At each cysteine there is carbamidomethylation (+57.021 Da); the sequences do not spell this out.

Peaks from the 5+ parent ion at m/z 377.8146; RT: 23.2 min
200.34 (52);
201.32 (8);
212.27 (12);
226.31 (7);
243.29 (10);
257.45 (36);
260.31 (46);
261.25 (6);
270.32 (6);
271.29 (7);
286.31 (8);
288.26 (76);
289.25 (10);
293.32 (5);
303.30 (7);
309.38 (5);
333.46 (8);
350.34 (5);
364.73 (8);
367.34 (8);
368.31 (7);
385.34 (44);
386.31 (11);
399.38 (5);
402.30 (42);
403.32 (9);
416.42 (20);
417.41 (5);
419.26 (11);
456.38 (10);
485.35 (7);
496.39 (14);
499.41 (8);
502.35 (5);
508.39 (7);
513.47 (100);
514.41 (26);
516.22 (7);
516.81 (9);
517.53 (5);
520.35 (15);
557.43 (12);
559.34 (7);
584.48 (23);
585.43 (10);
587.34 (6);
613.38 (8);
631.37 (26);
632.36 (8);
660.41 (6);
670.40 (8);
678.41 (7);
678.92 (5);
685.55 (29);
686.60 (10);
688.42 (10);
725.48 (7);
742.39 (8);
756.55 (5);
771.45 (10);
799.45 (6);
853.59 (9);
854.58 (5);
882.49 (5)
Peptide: AQVKSGSLPVGTFVQTHK selected as M+1 (confidence 40%)
Observed mass: 1884.037 Da (M+1 peak)
Fragment matches: {"y3 +THK": 385.34, "y4 +Q": 513.47, "y4++": 257.45, "y10++": 557.43, "b2 +AQ": 200.34, "b8": 771.45, "y3-H2O": 367.34, "a3": 271.29, "b5-H2O or y4-NH3": 496.39, "y3 isotope": 386.31}

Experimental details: Taxonomy: Homo sapiens. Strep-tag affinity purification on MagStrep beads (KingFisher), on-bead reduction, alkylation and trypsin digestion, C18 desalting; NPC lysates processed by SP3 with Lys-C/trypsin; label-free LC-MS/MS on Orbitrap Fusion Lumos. The sample: method: Orbitrap Fusion Lumos, label-free. The proteins were cleaved with trypsin. Acquired with HCD fragmentation. Fragment masses are of low resolution, good to about 0.5 m/z.